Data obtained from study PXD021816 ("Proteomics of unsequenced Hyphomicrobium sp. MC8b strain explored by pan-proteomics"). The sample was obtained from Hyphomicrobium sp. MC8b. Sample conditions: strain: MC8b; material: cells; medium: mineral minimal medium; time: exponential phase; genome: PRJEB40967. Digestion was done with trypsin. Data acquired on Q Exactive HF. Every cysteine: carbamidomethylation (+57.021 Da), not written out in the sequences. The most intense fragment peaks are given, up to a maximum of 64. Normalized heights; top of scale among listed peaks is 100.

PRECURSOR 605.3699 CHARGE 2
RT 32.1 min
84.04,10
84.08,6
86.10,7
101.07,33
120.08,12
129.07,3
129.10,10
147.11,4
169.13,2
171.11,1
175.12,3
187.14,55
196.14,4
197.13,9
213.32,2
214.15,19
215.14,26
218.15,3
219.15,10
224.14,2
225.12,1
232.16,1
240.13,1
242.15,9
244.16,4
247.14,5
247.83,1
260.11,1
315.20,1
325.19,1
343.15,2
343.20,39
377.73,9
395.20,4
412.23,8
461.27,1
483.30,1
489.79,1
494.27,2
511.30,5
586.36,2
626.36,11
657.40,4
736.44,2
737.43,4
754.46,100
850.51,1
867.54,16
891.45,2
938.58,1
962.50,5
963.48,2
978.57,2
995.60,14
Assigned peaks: y1 +K (147.11); y2 +P (244.16); y5 +SRV (586.36); y6 +A (657.40); y7 +P (754.46); y7(2+) (377.73); y8 +I (867.54); y9 +Q (995.60); b2 +TI (215.14); b3 +Q (343.20); y1-H2O (129.10); y7-H2O (736.44); y7-NH3 (737.43); y8-NH3 (850.51); y9-NH3 (978.57); y9-NH3(2+) (489.79); b2-H2O (197.13); b3-H2O (325.19); a2 (187.14); a3 (315.20); internal IQ-CO (214.15); internal IQ (242.15); internal PASR (412.23); internal PASRV (511.30); imm. Q-NH3 (84.04); imm. K-NH3 (84.08); imm. L/I (86.10); imm. Q (101.07)
ID: TIQIPASRVPK
Assignment confidence: 99%
Modifications: none
Elemental formula: C54H96N16O15
Monoisotopic mass: 1208.7241 Da
Matched intensity: 83%
Bond coverage: 7 of 10
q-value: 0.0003
Measured neutral mass: 1208.725 Da
Residues the ladder does not order: T1-I2, S7-V9